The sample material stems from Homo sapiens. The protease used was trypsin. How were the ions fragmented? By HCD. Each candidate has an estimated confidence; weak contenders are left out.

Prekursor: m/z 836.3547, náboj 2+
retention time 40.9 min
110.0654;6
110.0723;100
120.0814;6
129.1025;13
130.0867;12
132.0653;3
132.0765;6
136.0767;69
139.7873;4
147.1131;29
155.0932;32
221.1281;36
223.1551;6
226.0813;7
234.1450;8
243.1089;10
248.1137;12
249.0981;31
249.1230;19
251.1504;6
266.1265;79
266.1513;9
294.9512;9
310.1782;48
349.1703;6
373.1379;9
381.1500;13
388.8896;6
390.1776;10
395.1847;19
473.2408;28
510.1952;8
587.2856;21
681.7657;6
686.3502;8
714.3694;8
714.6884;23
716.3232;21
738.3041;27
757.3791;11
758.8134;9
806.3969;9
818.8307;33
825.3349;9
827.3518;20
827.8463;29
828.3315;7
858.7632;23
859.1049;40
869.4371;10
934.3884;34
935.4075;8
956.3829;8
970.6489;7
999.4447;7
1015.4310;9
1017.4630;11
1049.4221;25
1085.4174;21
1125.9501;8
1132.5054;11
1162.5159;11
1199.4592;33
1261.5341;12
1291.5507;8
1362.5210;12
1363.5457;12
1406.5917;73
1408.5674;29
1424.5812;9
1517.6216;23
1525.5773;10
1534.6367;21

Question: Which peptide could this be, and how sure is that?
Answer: HQDELDSMENYYK (confidence 0.99)

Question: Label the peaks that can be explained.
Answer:
110.07  imm H
129.10  y1-18
130.09  y1-17
136.08  imm Y
147.11  y1
248.11  b2-18
249.10  b2-17
266.13  b2
310.18  y2
373.14  internal QDE
381.15  b3
473.24  y3
510.20  b4
587.29  y4
681.77  b11^2+
716.32  y5
738.30  b6
758.81  y12-18^2+
825.33  b7
827.35  precursor-18^2+
827.85  precursor-17^2+
934.39  y7
956.38  b8
1049.42  y8
1085.42  b9
1162.52  y9
1199.46  b10
1291.55  y10
1362.52  b11
1406.59  y11
1517.62  y12-17
1525.58  b12
1534.64  y12

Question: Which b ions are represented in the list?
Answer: b2, b3, b4, b6, b7, b8, b9, b10, b11 and b12.

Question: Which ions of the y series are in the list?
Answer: y1, y2, y3, y4, y5, y7, y8, y9, y10, y11 and y12.

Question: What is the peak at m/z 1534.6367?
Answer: The m/z 1534.6367 peak is y12, meaning the last 12 residues (QDELDSMENYYK), charge 1+.

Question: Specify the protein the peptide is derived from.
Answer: Centrosomal protein of 95 kDa (CEP95, Q96GE4), residues 725 to 737.